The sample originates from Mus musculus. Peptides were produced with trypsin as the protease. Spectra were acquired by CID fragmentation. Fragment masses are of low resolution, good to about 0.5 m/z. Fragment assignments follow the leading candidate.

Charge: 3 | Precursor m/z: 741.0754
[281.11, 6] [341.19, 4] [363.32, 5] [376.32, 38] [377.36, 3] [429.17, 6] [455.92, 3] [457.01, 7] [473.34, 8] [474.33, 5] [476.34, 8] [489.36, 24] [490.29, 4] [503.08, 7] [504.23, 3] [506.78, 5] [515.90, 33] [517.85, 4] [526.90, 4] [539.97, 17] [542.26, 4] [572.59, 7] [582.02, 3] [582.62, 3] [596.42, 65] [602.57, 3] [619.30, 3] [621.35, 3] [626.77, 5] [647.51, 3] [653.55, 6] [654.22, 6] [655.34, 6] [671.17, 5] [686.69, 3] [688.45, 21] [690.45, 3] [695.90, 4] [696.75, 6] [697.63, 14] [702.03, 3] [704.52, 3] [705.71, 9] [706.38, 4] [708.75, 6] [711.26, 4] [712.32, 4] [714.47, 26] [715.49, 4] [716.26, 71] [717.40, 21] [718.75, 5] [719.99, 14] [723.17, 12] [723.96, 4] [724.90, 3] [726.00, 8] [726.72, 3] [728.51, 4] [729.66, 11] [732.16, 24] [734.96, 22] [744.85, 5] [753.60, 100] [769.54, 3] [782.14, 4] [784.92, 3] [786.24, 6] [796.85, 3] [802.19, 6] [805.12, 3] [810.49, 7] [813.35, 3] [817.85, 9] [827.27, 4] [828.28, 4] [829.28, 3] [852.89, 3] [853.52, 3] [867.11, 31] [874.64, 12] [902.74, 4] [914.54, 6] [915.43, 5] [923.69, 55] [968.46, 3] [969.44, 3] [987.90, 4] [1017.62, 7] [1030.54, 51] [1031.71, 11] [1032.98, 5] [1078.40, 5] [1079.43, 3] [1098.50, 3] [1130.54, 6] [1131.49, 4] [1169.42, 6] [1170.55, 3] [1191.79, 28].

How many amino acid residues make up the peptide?
Number of residues: 17.

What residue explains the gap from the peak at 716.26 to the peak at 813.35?
The distance between the peaks is 97.09, which fits the residue mass of proline (P), 97.05.

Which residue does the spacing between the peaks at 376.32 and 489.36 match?
The two peaks differ by 113.04; this matches leucine or isoleucine (L/I), residue mass 113.08.

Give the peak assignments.
y1 +K(tmt) = 376.32, y2 +L = 489.36, y4 +DL = 717.40, y7 +PSE = 1030.54, y7^2+ = 515.90, y12^2+ = 753.60, y13^2+ +Q = 817.85, y15^2+ +GG = 874.64, b5 = 716.26, b6 +P = 813.35, b9^2+ +PPA = 539.97, b10^2+ +L = 596.42, b12^2+ +PS = 688.45, b15^2+ +EDL = 867.11, b16^2+ +L = 923.69, p-H2O^3+ = 734.96, y1 M+1 = 377.36, y2 M+1 = 490.29, y7 M+1 = 1031.71

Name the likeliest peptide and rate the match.
(tmt)-EDGGQPPPALPSEDLLK(tmt)
Conf.: 0.99

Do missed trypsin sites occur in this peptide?
The peptide contains none.

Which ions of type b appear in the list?
b5, b6, b9, b10, b12, b15 and b16.